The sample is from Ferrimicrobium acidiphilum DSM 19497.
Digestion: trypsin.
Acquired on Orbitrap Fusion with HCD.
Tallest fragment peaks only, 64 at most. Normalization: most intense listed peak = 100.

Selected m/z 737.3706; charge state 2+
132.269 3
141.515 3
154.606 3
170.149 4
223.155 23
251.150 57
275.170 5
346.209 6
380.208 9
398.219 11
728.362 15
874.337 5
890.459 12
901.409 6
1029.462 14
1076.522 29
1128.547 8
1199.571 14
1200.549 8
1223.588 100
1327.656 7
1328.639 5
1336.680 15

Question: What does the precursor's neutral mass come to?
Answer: Subtract 1.00728 from the m/z and multiply the result by 2: 1472.727 Da.

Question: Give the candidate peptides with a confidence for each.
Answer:
#1 HLFGETSEQVAQK	very strong, 99%

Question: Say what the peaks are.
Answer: a2 at 223.155; b2 at 251.150; y2 at 275.170; y3 at 346.209; b3-H2O at 380.208; b3 at 398.219; p-H2O(2+) at 728.362; y8 at 890.459; b8 at 901.409; b9 at 1029.462; y10 at 1076.522; b10 at 1128.547; b11 at 1199.571; y11 at 1223.588; y12 at 1336.680